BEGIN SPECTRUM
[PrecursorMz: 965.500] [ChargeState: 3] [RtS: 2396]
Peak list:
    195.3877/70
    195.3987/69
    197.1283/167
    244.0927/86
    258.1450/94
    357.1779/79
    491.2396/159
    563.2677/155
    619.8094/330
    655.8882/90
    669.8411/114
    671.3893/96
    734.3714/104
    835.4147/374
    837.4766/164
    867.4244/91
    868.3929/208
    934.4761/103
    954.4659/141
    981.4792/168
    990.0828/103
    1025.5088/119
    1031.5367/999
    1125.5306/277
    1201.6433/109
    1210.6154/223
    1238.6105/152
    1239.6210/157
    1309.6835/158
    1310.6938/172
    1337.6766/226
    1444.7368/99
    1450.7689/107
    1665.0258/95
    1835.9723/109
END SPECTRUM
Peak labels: 197.1283 internal-VP | 244.0927 internal-EN | 258.1450 b3 | 357.1779 internal-IGAD | 563.2677 b11^2+ | 619.8094 b12^2+ | 734.3714 y7 | 835.4147 y8 | 867.4244 b18-NH3^2+ | 934.4761 y9 | 954.4659 b9 | 1031.5367 y10 | 1125.5306 b11 | 1201.6433 y12 | 1210.6154 a12 | 1238.6105 b12 | 1239.6210 b12 isotope | 1309.6835 a13 | 1310.6938 a13 isotope | 1337.6766 b13 | 1444.7368 y15 | 1450.7689 b14
Rank 1: TGVPQRDAEGNLVIGADGLPVTGSENSIK
How sure: probable, 90%
Matched intensity: 74% | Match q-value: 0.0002 | Observed mass: 2893.478 Da

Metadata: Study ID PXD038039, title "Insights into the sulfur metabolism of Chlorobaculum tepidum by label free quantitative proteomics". The sample was taken from Chlorobaculum tepidum TLS. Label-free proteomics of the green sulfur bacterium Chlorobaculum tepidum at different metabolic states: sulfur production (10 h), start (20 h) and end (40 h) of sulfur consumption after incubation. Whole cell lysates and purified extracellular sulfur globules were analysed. Conditions of this sample: material: extracellular sulfur globules; time: 40 hours post incubation. Enzymatic digestion was performed using trypsin. For these spectra the fragmentation method was HCD.